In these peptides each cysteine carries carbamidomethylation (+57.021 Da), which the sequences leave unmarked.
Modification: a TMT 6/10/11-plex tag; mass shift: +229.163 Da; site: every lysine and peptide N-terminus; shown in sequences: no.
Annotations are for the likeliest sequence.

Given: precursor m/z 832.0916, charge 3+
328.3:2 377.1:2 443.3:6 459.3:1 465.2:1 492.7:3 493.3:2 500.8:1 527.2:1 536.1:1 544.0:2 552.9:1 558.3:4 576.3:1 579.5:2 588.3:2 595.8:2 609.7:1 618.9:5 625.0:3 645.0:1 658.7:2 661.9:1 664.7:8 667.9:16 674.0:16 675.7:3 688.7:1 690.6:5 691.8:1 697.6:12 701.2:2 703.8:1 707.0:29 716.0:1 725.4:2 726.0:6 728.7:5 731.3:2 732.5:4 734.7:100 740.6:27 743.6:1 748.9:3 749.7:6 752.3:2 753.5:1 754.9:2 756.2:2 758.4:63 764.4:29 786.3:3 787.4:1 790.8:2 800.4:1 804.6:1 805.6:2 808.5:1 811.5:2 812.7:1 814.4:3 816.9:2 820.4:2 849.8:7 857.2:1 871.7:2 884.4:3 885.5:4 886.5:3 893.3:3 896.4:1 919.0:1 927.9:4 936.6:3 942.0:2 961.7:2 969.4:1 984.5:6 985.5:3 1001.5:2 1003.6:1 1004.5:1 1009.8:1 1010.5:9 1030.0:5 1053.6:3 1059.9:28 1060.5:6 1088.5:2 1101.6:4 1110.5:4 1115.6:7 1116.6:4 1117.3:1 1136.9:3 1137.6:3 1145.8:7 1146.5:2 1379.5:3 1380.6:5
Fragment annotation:
1379.5  y13
558.3  b3 +TQV
786.3  b5 +PM
885.5  b6 +V
984.5  b7 +V
1115.6  b8 +M
732.5  b12++
936.6  b16++
1010.5  b17++ +F
674.0  b17+++
1059.9  b18++ +V
707.0  b18+++
740.6  b19+++ +T
764.4  b20+++ +A
734.7  b19-H2O+++
758.4  a5 or b20-H2O+++
787.4  b5 isotope
886.5  b6 isotope
985.5  b7 isotope
1116.6  b8 isotope
Candidate: TQVPMVVMPHGGPHSSFVTAW
Estimated confidence: firm, 99%
Calculated monoisotopic mass: 2493.2500 Da | Share of listed intensity explained: 61% | Bonds covered: 11 of 20 | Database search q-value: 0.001 | Source protein: Acylamino-acid-releasing enzyme (APEH, P13798) | Position in protein: 498-518 | Organism: Homo sapiens | Precursor neutral mass: 2493.253 Da | Residues the ladder does not order: T1-V3, P4-M5, P9-G12, P13-S16

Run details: The origin of the sample is Homo sapiens. Experimental condition: run type: fraction series; strain: Jurkat; material: cells; health: T-cell acute lymphoblastic leukemia cell line; time: 4 hours; tmt channels: vehicle (DMSO) x3, ALV1 1 µM, ALV2 1 µM; fraction: 1. Protease for the digest: trypsin. Mass spectrometer Orbitrap Fusion Lumos, fragmentation CID. Fragment m/z values are accurate only to about 0.5.